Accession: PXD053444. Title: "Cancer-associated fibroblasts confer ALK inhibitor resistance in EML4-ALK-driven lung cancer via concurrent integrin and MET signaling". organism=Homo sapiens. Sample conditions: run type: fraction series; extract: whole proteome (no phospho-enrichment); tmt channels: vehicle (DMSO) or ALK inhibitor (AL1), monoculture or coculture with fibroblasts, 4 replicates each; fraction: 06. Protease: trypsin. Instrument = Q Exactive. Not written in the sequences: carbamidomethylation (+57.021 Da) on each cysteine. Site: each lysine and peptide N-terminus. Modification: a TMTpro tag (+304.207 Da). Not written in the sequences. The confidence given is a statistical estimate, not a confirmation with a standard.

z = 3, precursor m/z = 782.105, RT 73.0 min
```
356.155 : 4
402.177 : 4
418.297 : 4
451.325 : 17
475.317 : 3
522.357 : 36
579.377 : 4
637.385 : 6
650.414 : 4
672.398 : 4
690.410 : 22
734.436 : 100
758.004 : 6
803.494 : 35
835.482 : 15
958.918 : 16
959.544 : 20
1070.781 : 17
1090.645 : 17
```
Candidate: LGNTISSLFGGGTTPDAK (confident)
PTMs: only the fixed ones | Theoretical neutral mass: 2343.2931 Da | Explained intensity: 83% | Backbone bonds with an ion: 10 of 17 | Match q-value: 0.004 | Order not shown by the fragments: N3-T4, S6-L8, F9-T13
Identified fragments:
mz,ion
451.33,y(1)
522.36,y(2)
637.39,y(3)
734.44,y(4)
835.48,y(5)
418.30,b(1)
475.32,b(2)
690.41,b(4)
803.49,b(5)
1090.65,b(8)
672.40,b(4)-H2O
959.54,b(7)-H2O